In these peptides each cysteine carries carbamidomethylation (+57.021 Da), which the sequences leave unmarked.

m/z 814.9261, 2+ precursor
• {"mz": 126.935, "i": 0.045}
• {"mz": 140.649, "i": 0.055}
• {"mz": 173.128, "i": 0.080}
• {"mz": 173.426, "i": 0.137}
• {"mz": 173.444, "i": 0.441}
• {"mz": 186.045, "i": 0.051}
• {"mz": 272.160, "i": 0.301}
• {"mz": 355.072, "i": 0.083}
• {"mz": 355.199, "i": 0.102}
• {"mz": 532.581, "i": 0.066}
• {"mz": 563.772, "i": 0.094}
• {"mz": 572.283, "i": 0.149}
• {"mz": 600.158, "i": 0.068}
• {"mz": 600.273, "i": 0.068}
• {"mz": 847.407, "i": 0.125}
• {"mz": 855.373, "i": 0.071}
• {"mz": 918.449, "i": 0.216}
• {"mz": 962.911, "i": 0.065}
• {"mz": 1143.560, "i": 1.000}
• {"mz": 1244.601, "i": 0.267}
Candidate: SIALTPQACGALSSPR - 0.90
Modified residues: only the fixed ones; Monoisotopic mass: 1627.8352 Da; Bonds covered: 5 of 15; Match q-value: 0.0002
Annotation: {"a2+": 173.128, "b3+": 272.160, "y11-NH3++": 563.772, "y11++": 572.283, "y8+": 847.407, "y9+": 918.449, "y11+": 1143.560, "y12+": 1244.601}

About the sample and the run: Organism: Mus musculus. Recorded for this sample: material: testis lysate; treatment: SLX/SLXL1 antibody immunoprecipitation. Enzyme: trypsin. Spectra were acquired by HCD fragmentation.